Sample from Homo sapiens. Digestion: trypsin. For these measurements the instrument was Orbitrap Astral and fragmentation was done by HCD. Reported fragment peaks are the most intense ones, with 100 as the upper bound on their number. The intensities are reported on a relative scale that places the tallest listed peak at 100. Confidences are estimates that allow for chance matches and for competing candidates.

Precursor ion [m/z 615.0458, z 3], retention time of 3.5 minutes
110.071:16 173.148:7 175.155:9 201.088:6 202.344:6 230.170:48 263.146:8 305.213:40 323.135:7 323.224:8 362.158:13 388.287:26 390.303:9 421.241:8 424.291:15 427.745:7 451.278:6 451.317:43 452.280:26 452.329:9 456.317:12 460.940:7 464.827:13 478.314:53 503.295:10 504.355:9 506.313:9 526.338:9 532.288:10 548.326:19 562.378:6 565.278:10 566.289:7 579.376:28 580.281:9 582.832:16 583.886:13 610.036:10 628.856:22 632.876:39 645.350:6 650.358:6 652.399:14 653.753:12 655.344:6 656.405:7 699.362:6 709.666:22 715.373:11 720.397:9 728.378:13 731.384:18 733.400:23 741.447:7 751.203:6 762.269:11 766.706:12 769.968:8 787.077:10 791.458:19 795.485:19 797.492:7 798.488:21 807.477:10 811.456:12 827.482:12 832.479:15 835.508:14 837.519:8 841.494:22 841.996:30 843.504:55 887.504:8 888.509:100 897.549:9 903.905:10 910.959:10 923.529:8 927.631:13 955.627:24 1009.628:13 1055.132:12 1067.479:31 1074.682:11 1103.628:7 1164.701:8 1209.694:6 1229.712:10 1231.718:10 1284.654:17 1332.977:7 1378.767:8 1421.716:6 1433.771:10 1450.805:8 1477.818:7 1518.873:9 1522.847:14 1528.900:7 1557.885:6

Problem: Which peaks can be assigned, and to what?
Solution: 451.317 (y1), 579.376 (y2), 791.458 (y4), 888.509 (y5), 452.280 (b1), 955.627 (b3), 478.314 (b3^2), 632.876 (b6^2), 652.399 (y6-NH3^2), 424.291 (a1), 927.631 (a3), 305.213 (cleaved tag)

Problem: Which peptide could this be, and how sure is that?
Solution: [TMTpro]-FAK[TMTpro]PPDQK[TMTpro]
How sure: 95%
Alternatives: -